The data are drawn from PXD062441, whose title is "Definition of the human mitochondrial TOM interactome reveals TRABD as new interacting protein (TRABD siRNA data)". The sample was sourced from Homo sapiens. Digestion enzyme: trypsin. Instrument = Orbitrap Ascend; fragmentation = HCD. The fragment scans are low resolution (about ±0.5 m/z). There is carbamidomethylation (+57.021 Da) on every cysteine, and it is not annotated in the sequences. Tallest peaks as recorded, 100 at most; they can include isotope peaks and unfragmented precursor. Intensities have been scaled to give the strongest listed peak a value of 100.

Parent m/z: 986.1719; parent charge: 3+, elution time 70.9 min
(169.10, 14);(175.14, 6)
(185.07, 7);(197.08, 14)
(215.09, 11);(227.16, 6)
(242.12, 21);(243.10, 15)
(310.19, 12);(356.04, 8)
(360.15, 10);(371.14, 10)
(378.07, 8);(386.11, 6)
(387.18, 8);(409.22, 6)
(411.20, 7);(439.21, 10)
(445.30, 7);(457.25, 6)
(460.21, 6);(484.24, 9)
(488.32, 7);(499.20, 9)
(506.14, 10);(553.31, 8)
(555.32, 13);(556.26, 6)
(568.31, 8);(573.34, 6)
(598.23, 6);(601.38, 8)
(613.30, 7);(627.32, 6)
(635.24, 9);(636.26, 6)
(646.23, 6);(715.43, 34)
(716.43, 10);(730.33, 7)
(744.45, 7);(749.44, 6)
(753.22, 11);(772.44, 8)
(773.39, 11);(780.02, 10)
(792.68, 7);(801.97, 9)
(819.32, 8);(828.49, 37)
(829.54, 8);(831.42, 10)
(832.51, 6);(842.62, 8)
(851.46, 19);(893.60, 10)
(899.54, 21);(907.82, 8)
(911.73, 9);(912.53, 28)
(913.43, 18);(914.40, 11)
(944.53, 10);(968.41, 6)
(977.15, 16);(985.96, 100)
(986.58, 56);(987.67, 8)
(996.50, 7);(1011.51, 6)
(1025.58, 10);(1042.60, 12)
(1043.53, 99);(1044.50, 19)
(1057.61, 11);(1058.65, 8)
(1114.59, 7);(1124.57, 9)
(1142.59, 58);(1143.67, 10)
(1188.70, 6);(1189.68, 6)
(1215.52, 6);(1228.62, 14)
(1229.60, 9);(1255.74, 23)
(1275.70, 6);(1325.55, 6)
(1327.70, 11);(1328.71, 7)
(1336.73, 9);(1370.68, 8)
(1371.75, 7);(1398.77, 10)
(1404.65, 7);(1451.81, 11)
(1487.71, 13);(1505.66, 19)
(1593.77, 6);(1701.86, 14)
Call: ELLTEFGYK[+8.0142]GEETPVIVGSALCALEGR[+10.0083] - 0.99
Mods: a heavy SILAC label on K9 and a heavy SILAC label on R27; Molecular formula: C118[13C]12H208N26[15N]6O43S; Calculated monoisotopic mass: 2955.5018 Da; Precursor error: -2.7 ppm; Share of listed intensity explained: 47%; Protein: Elongation factor Tu, mitochondrial (TUFM, P49411); Species: Homo sapiens
Fragment ions:
m/z 185.07: y1
m/z 215.09: a2
m/z 242.12: y2
m/z 371.14: y3
m/z 439.21: b4-H2O
m/z 457.25: b4
m/z 484.24: y4
m/z 555.32: y5
m/z 556.26: y5 M+1
m/z 568.31: b5-H2O
m/z 715.43: y6
m/z 716.43: y6 M+1
m/z 744.45: b13-H2O++
m/z 753.22: b13++
m/z 772.44: b7-H2O
m/z 801.97: b14++
m/z 828.49: y7
m/z 829.54: y7 M+1
m/z 842.62: b15-H2O++
m/z 851.46: b15++
m/z 899.54: y8
m/z 968.41: y9-H2O
m/z 977.15: b18-H2O++
m/z 1025.58: y10-H2O
m/z 1043.53: y10
m/z 1044.50: y10 M+1
m/z 1124.57: y11-H2O
m/z 1142.59: y11
m/z 1143.67: y11 M+1
m/z 1255.74: y12
m/z 1275.70: b11
m/z 1336.73: y13-H2O
m/z 1404.65: b12
m/z 1451.81: y14
m/z 1487.71: b13-H2O
m/z 1505.66: b13
m/z 1701.86: b15